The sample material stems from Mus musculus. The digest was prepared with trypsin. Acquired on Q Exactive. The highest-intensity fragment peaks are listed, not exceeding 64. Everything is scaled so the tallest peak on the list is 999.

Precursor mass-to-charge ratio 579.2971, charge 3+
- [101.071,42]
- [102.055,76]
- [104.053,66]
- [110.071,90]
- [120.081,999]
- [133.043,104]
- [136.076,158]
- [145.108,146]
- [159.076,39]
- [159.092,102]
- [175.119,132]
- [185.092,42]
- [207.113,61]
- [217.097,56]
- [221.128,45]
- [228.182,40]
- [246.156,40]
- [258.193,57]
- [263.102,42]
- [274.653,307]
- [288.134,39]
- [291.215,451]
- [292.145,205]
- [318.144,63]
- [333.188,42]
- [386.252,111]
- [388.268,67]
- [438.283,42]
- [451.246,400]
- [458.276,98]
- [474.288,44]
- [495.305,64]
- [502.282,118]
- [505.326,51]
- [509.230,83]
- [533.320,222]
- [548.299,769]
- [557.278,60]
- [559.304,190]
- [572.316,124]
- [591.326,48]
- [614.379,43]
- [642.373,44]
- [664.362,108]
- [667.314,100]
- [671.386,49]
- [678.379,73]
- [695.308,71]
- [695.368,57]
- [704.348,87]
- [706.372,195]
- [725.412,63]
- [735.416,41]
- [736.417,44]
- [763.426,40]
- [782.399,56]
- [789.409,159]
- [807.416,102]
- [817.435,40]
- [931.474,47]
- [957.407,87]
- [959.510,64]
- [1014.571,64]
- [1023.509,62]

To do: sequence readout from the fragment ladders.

The precursor is at m/z 579.2971, its charge is 3+, and its neutral mass is 1734.869 Da.

Here is the y series, read from the C-terminus and starting from water plus a proton (19.018):
y1 291.215: +272.197 = K(+144.10)
y2 451.246: +160.031 = C(+57.02)
y3 548.299: +97.053 = P
y4 695.368: +147.069 = F
y5 782.399: +87.031 = S
From: last y ion; to: whole peptide (MH+); difference: 953.48 = a gap (residues unknown)

b series, read from the N-terminus, starting from a proton (1.007):
b1 292.145: +291.138 = M(+15.99) with the terminal +144.10
b3 502.282: +210.137 = a gap consistent with L/I + P
b4 559.304: +57.022 = G
b5 706.372: +147.068 = F
b6 807.416: +101.044 = T

Given the precursor mass, the b ion at 807.416 and the y ion at 782.399 break bonds that are 147.07 apart: F

These steps get as far as [iTRAQ4plex]-M[Oxidation][210.137]GFTFSFPC[Carbamidomethyl]K[iTRAQ4plex], leaving the gaps open.

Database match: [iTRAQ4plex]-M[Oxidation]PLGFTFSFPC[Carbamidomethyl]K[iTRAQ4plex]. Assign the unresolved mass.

210.137 = PL (calculated 210.137)
Peptide mass: 1734.872 Da (calculated).

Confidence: 99%
Matched peaks: immonium M 104.053; immonium F 120.081; immonium C(cam) 133.043; whole tag 145.108; y3^2 274.653; y1 291.215; b1 292.145; b3-64 438.283; y2 451.246; a3 474.288; b4-64 495.305; b3 502.282; y3 548.299; b4 559.304; b5-64 642.373; a5 678.379; y4 695.368; b5 706.372; y5 782.399; b6-18 789.409; b6 807.416; b8-18 1023.509